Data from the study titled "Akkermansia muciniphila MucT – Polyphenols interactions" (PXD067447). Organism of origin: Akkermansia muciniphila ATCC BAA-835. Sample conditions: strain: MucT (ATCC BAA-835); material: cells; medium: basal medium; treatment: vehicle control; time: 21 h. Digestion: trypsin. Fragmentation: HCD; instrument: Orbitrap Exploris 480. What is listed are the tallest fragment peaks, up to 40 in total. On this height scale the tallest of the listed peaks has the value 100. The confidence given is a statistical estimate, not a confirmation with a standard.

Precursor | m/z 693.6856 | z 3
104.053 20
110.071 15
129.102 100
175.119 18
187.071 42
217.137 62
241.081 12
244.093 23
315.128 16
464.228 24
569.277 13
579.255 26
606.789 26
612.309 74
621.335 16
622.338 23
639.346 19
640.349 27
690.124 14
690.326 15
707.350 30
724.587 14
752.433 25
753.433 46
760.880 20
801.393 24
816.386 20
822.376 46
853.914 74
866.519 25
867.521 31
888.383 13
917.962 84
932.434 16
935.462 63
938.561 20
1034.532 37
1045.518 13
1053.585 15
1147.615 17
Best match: MIKGEGQGMLVLDKDMSAR - 0.99
PTMs: none
Elemental formula: C86H151N25O28S3
Mass error: +1.3 ppm
Intensity explained: 61%
Bonds covered: 12 of 18
From protein: Ferritin (Amuc_1703, B2UM77)
Location: 138-156
What each peak is: 175.119 (y1+), 464.228 (y4+), 579.255 (y5+), 707.350 (y6+), 822.376 (y7+), 935.462 (y8+), 1034.532 (y9+), 1147.615 (y10+), 760.880 (y14++), 853.914 (y16++), 917.962 (y17++), 612.309 (y17+++), 801.393 (b8+), 932.434 (b9+), 1045.518 (b10+), 690.326 (y6-NH3+), 217.137 (a2+), 187.071 (int(GE)), 244.093 (int(GEG)), 315.128 (int(EGQ)), 104.053 (Imm-M)